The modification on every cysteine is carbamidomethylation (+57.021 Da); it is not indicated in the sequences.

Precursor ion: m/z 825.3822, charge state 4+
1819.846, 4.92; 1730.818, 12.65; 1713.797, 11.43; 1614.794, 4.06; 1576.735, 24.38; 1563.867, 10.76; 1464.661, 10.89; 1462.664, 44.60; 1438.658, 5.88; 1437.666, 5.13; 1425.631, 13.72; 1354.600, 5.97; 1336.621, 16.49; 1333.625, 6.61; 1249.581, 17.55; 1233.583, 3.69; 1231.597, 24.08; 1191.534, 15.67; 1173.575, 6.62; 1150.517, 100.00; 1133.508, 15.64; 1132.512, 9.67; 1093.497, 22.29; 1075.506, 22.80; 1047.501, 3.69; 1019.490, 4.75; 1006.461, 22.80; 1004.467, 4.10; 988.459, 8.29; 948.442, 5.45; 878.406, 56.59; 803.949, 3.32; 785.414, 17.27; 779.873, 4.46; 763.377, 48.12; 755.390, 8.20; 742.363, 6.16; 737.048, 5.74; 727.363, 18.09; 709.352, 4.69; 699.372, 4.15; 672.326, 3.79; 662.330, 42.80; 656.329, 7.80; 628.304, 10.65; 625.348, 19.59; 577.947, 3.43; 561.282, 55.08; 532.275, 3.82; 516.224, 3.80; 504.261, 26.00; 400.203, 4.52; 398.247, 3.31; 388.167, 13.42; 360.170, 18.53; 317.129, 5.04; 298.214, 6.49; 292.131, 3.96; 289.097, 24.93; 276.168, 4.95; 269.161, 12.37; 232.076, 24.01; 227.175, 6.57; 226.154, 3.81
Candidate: no reliable match

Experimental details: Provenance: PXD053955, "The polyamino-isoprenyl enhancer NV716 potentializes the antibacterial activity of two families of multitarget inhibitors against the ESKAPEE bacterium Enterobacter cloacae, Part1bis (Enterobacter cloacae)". Sample origin: Enterobacter cloacae. Recorded for this sample: strain: ATCC 23355; material: cell lysate; extract: streptavidin enrichment of click-labelled proteins. The protein sample was treated with trypsin for digestion. The instrument was Q Exactive Plus. Multiply charged fragments may be listed at their singly charged m/z, since the data were charge-deconvoluted.